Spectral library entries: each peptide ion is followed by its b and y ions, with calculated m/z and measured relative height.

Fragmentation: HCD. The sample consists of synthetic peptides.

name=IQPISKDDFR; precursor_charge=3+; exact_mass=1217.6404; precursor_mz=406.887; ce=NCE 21
489.256 [100][y8(2+)] 242.150 [18][b2] 322.187 [13][y2] 767.368 [12][y6] 440.730 [2][y7(2+)]
384.188 [2][y6(2+)] 553.285 [2][y9(2+)] 552.241 [2][y4] 880.452 [1][y7] 680.336 [1][y5]
437.214 [1][y3] 175.119 [1][y1] 340.672 [1][y5(2+)] 449.237 [1][b8(2+)]

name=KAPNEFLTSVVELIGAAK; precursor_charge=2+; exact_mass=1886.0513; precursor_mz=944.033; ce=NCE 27
844.467 [100][y16(2+)] 1087.636 [34][y11] 346.208 [28][y4] 879.985 [23][y17(2+)] 986.588 [18][y10]
1200.720 [18][y12] 1347.788 [15][y13] 459.293 [13][y5] 701.419 [10][y7] 218.150 [10][y2]
1476.831 [9][y14] 572.377 [9][y6] 658.348 [8][b12(2+)] 835.462 [8][b16(2+)] 899.556 [8][y9]
1687.927 [7][y16] 1315.689 [7][b12] 147.113 [6][y1] 200.139 [6][b2] 540.278 [6][b5]
687.346 [6][b6] 1428.773 [6][b13] 1669.916 [6][b16] 1541.857 [5][b14] 901.478 [5][b8]
771.432 [4][b14(2+)] 289.187 [4][y3] 593.827 [4][b11(2+)] 714.890 [3][b13(2+)] 411.235 [3][b4]
1758.964 [3][y17]

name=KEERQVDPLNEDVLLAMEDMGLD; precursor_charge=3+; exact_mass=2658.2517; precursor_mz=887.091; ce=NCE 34
833.426 [100][b14(2+)] 889.968 [83][b15(2+)] 776.884 [83][b13(2+)] 885.442 [81][b7] 925.486 [76][b16(2+)]
727.350 [65][b12(2+)] 247.129 [52][y2] 1113.041 [38][b19(2+)] 304.150 [19][y3] 443.225 [17][b7(2+)]
1207.072 [15][b21(2+)] 435.191 [15][y4] 1209.622 [13][b10] 1055.528 [12][b18(2+)] 548.293 [11][b9(2+)]
770.416 [9][b6] 1095.579 [8][b9] 991.007 [8][b17(2+)] 387.187 [8][b3] 134.045 [8][y1]
605.315 [8][b10(2+)] 258.145 [7][b2] 550.218 [6][y5] 491.751 [6][b8(2+)]

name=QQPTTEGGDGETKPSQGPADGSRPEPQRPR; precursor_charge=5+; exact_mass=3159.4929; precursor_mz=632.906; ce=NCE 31
611.310 [100][y17(3+)] 257.124 [49][b2] 826.069 [37][y24(3+)] 590.321 [35][y10(2+)] 393.883 [31][y10(3+)]
327.196 [26][y5(2+)] 916.462 [25][y17(2+)] 902.766 [22][y26(3+)] 749.712 [21][y21(3+)] 760.390 [18][y14(2+)]
687.691 [15][y19(3+)] 869.083 [15][y25(3+)] 488.255 [13][y13(3+)] 731.879 [13][y13(2+)] 807.062 [11][y23(3+)]
936.448 [9][y27(3+)] 654.008 [8][y18(3+)] 507.262 [8][y14(3+)] 867.935 [8][y16(2+)] 788.055 [7][y22(3+)]
730.705 [6][y20(3+)] 683.353 [5][y12(2+)] 432.225 [4][y11(3+)] 578.959 [4][y16(3+)] 549.948 [4][y15(3+)]
821.371 [3][b16(2+)] 272.172 [2][y2] 455.225 [2][b4]

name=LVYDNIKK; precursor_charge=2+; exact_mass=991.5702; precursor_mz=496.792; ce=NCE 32
780.425 [100][y6] 213.160 [32][b2] 147.113 [17][y1] 879.493 [13][y7] 275.208 [13][y2]
617.362 [13][y5] 390.716 [12][y6(2+)] 440.250 [12][y7(2+)] 502.335 [10][y4] 605.293 [4][b5]
491.250 [3][b4] 718.377 [2][b6] 388.292 [2][y3]

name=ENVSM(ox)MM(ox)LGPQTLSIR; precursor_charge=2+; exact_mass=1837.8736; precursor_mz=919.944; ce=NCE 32
871.500 [100][y8] 814.478 [41][y7] 175.119 [31][y1] 375.235 [29][y3] 244.093 [26][b2]
1131.619 [20][y10] 1262.660 [18][y11] 589.367 [18][y5] 1496.727 [12][y13] 488.319 [10][y4]
288.203 [9][y2] 577.229 [8][b5] 343.161 [7][b3] 1409.695 [5][y12] 1595.795 [5][y14]

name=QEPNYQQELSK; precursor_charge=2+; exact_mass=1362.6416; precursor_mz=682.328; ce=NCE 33
553.777 [100][y9(2+)] 1106.548 [92][y9] 258.108 [44][b2] 147.113 [44][y1] 234.145 [42][y2]
895.452 [35][y7] 604.330 [31][y5] 1009.495 [24][y8] 732.389 [23][y6] 347.229 [20][y3]
476.271 [16][y4] 760.326 [14][b6] 618.299 [9][y10(2+)] 355.161 [8][b3]

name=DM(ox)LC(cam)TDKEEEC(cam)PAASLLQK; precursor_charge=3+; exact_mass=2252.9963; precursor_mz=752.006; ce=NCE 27
827.499 [100][y8] 414.253 [59][y8(2+)] 263.070 [47][b2] 751.880 [25][y13(2+)] 996.474 [25][y17(2+)]
939.932 [22][y16(2+)] 659.409 [21][y6] 1267.482 [19][b10] 494.268 [16][y9(2+)] 376.154 [16][b3]
730.446 [15][y7] 588.372 [14][y5] 634.245 [13][b10(2+)] 987.529 [13][y9] 859.917 [12][y15(2+)]
1138.439 [9][b9] 1427.512 [8][b11] 1009.396 [6][b8] 147.113 [6][y1] 714.260 [6][b11(2+)]
388.255 [6][y3] 275.171 [6][y2] 536.184 [6][b4] 569.723 [5][b9(2+)] 505.202 [4][b8(2+)]
501.340 [4][y4] 1116.572 [3][y10] 809.393 [3][y14(2+)] 1245.614 [2][y11] 637.232 [2][b5]
880.354 [2][b7] 1374.657 [2][y12]

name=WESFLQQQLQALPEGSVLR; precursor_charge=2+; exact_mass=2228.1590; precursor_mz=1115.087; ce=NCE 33
757.420 [100][y7] 1069.600 [31][y10] 941.541 [31][y9] 870.504 [27][y8] 1182.684 [27][y11]
1438.801 [21][y13] 1310.743 [20][y12] 531.325 [16][y5] 175.119 [11][y1] 1566.860 [11][y14]
316.129 [11][b2] 403.161 [9][b3] 663.314 [5][b5] 791.372 [3][b6] 1679.944 [3][y15]
919.431 [2][b7] 660.367 [2][y6] 1160.573 [2][b9] 550.230 [2][b4] 474.303 [2][y4]

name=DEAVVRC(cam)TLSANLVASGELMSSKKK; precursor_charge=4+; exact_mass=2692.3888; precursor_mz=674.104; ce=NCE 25
817.114 [100][y23(3+)] 825.448 [66][y16(2+)] 245.077 [45][b2] 760.412 [44][y21(3+)] 632.850 [39][y12(2+)]
793.435 [37][y22(3+)] 583.316 [26][y11(2+)] 316.114 [23][b3] 746.414 [21][y14(2+)] 781.932 [15][y15(2+)]
881.990 [11][y17(2+)] 670.352 [10][b6] 415.182 [9][b4] 147.113 [9][y1] 547.797 [8][y10(2+)]
715.359 [8][b13(2+)] 689.392 [8][y13(2+)] 658.817 [7][b12(2+)] 466.219 [7][b8(2+)] 1165.625 [6][y11]
566.277 [6][b10(2+)] 727.389 [6][y20(3+)] 514.251 [5][b5] 550.635 [5][y16(3+)]

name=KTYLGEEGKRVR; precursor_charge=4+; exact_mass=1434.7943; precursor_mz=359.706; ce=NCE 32
465.759 [100][y8(2+)] 372.727 [45][y6(2+)] 308.206 [38][y5(2+)] 393.213 [27][b3] 437.249 [21][y7(2+)]
175.119 [20][y1] 522.301 [17][y9(2+)] 274.187 [8][y2] 230.150 [5][b2] 563.319 [3][b5]
615.405 [2][y5] 603.833 [2][y10(2+)] 279.695 [2][y4(2+)] 506.297 [2][b4] 215.648 [1][y3(2+)]
205.806 [1][y5(3+)] 692.361 [1][b6] 430.288 [1][y3]

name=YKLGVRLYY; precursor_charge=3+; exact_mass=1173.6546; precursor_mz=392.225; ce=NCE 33
182.081 [100][y1] 561.340 [35][b5] 359.224 [29][b6(2+)] 405.250 [22][b3] 292.166 [20][b2]
830.525 [19][b7] 717.441 [17][b6] 614.330 [11][y4] 770.420 [9][y6] 345.145 [5][y2]
281.173 [5][b5(2+)]

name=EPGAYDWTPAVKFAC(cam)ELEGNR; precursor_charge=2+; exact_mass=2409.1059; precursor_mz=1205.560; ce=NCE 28
1490.742 [100][y13] 1141.039 [59][y20(2+)] 1223.584 [38][y10] 1092.513 [36][y19(2+)] 1095.489 [30][y9]
745.875 [30][y13(2+)] 1591.790 [28][y14] 1187.537 [24][b11] 889.438 [23][y15(2+)] 948.420 [21][y8]
920.378 [18][b8] 346.183 [16][y3] 1777.869 [15][y15] 1322.652 [12][y11] 1028.483 [11][y17(2+)]
633.251 [10][b6] 946.952 [10][y16(2+)] 819.331 [10][b7] 877.383 [9][y7] 175.119 [9][y1]
1892.896 [8][y16] 796.398 [7][y14(2+)] 475.226 [6][y4] 355.161 [6][b4] 1393.689 [6][y12]

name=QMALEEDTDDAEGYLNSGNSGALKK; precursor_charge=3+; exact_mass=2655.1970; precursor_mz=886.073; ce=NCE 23
1042.474 [100][y20(2+)] 1106.996 [69][y21(2+)] 1199.056 [61][y23(2+)] 977.953 [42][y19(2+)] 331.143 [21][b3]
920.440 [21][y18(2+)] 260.106 [20][b2] 1163.538 [17][y22(2+)] 975.522 [15][y10] 1088.606 [11][y11]
654.849 [11][y13(2+)] 1308.691 [10][y13] 544.807 [10][y11(2+)] 754.889 [10][y15(2+)] 812.402 [8][y16(2+)]